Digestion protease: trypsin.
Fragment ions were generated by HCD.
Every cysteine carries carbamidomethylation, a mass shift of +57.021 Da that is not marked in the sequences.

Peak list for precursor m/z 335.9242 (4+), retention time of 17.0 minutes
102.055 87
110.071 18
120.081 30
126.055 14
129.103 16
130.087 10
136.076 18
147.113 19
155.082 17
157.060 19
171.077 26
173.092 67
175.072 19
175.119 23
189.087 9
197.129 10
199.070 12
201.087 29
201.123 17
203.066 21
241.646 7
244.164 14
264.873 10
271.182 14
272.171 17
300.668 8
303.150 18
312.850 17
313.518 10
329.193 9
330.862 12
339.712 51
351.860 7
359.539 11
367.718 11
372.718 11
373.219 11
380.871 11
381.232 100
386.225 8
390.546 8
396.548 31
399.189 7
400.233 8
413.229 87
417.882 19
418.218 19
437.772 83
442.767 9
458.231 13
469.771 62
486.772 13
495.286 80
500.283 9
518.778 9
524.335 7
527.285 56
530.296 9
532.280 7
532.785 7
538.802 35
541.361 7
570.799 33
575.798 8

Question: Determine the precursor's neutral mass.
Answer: The neutral mass is 1339.668 Da, from (m/z − 1.00728) × 4.

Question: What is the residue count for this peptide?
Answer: The peptide has 11 residues.

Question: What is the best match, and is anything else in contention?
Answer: AESDIM[Oxidation]HLRPR
P(correct): 99%

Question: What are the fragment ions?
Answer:
m/z 102.055: immonium E
m/z 110.071: immonium H
m/z 173.092: a2
m/z 175.119: y1
m/z 201.087: b2
m/z 271.182: y4++
m/z 272.171: y2
m/z 313.518: y7+++
m/z 339.712: y5++
m/z 351.860: y8+++
m/z 380.871: y9+++
m/z 381.232: y6-CH4SO++
m/z 413.229: y6++
m/z 437.772: y7-CH4SO++
m/z 469.771: y7++
m/z 495.286: y8-CH4SO++
m/z 518.778: y8-NH3++
m/z 524.335: y4-NH3
m/z 527.285: y8++
m/z 538.802: y9-CH4SO++
m/z 541.361: y4
m/z 570.799: y9++

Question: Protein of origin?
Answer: Potassium-transporting ATPase alpha chain 1 (ATP4A, P20648), residues 838 to 848.

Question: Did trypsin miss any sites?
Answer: No missed cleavages.